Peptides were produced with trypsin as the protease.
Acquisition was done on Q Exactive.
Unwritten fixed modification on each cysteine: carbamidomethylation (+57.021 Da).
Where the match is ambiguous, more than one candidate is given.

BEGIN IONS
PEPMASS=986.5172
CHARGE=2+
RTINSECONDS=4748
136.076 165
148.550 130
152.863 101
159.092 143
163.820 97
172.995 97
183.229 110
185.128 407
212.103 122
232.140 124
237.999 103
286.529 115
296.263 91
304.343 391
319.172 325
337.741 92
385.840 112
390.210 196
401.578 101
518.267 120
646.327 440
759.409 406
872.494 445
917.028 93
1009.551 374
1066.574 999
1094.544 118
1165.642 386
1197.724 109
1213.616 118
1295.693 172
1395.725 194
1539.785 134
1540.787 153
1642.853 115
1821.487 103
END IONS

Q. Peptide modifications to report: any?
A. No, none to report.

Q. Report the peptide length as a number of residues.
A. 19 residues in total.

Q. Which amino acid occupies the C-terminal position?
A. Arginine [R].

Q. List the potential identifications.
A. IAFTGSTEVGHLIQQASGR - secure, 99%

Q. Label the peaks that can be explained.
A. 1066.574 -> y10+, 872.494 -> y8+, 646.327 -> y6+, 185.128 -> b2+, 759.409 -> y7+, 1165.642 -> y11+, 1009.551 -> y9+, 319.172 -> y3+, 390.210 -> y4+, 1395.725 -> y13+, 1540.787 -> y15+ isotope, 1539.785 -> y15+, 232.140 -> y2+, 518.267 -> y5+, 1213.616 -> b12+

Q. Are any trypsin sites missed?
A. No missed cleavages.

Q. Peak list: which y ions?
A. y2, y3, y4, y5, y6, y7, y8, y9, y10, y11, y13 and y15.

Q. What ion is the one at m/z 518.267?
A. m/z 518.267 is assigned as y5+, that is, the last 5 residues (QASGR), charge 1+.